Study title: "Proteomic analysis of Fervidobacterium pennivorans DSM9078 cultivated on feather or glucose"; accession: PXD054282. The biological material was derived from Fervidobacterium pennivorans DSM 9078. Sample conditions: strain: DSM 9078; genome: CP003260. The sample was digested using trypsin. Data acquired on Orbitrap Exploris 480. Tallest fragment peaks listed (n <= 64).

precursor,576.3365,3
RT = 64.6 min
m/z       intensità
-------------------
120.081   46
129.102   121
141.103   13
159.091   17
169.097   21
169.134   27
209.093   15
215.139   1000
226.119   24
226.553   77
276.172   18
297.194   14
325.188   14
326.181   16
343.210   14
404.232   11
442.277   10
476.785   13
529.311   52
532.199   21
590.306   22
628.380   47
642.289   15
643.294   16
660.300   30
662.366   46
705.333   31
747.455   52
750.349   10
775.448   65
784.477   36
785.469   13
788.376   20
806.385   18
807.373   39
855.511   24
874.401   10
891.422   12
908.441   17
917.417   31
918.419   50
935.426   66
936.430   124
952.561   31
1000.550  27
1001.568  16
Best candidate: RYALTGIPAGVVSVPAR
Confidence: 99%
Modifications: none
Calculated mass: 1725.9890 Da
Cleavages seen: 8 of 16
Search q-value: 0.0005
Protein match: Peptidase family protein (Ferpe_1344, H9UD28)
Organism: Fervidobacterium pennivorans
Neutral mass: 1725.988 Da
Peak annotations: y3+ +PAR (343.21), y4+ +V (442.28), y5+ +S (529.31), y6+ +V (628.38), y8+ +GV (784.48), y9+ +A (855.51), y10+ +P (952.56), y10++ (476.79), b6+ (662.37), b7+ +I (775.45), y3-NH3+ (326.18), a7+ (747.46)